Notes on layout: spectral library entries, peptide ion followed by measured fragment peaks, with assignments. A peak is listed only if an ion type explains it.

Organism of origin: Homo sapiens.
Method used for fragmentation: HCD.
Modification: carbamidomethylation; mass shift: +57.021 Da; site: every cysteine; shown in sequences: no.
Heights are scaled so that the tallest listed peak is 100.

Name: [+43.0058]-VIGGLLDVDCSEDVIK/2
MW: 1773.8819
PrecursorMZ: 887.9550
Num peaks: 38
102.055 7 E immonium
115.087 23 a1+
129.102 16 y1-H2O+
130.086 16 y1-NH3+
143.081 29 b1+
143.118 6 IG-CO internal
147.113 43 y1+
171.112 14 IG internal
185.165 9 VI-CO internal
201.124 6 LD-CO internal
213.160 6 VI internal
228.134 65 IGG internal
229.118 13 LD internal
242.187 7 y2-H2O+
256.165 31 b2+
260.197 52 y2+
276.066 8 DC internal
313.187 44 b3+
330.129 5 DVD internal
332.108 5 SED internal
341.218 22 IGGL internal
342.204 4 LLD internal
359.266 16 y3+
370.208 100 b4+
443.212 5 LDVD internal
474.292 13 y4+
483.293 23 b5+
492.139 14 DCSE internal
603.338 5 y5+
672.362 5 y6-H2O+
690.368 10 y6+
850.397 20 y7+
965.424 38 y8+
1064.493 33 y9+
1179.518 59 y10+
1292.604 27 y11+
1462.720 4 y13+
1519.745 9 y14+
Probability correct: 99%